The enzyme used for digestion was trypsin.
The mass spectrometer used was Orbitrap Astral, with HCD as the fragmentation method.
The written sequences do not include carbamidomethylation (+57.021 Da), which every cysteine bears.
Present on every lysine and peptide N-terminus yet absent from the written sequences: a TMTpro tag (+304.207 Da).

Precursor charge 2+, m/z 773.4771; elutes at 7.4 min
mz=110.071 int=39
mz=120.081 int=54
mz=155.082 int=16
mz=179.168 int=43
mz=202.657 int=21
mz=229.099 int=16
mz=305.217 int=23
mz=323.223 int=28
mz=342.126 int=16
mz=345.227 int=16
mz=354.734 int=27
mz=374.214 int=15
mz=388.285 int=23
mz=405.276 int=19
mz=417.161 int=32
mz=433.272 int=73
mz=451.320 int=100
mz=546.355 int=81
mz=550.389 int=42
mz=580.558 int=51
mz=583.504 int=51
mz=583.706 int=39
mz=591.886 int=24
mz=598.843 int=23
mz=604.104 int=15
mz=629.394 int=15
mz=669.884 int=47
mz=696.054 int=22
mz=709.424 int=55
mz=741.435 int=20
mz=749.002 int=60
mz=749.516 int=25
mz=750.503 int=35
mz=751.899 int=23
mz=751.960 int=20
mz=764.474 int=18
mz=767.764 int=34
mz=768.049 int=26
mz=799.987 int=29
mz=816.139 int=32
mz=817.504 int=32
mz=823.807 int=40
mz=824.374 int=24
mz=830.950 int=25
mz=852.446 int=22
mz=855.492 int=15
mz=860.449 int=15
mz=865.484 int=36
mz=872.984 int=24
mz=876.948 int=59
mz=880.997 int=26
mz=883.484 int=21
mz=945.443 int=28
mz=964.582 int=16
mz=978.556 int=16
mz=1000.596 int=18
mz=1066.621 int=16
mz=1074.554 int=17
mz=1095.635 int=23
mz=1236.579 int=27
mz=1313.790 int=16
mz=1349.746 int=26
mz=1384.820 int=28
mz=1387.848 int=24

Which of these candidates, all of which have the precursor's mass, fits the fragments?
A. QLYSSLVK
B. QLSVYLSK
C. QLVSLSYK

A, sequence QLYSSLVK. Counting the matched b and y ions gives 9 for A, 5 for B and 5 for C.

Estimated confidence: 99%
Ion assignments:
- 405.28: a1
- 433.27: b1
- 451.32: y1
- 546.36: b2
- 550.39: y2
- 709.42: b3
- 750.50: y4
- 764.47: p-18^2
- 855.49: a5
- 883.48: b5
- 978.56: b6-18
- 1000.60: y6
- 1095.64: b7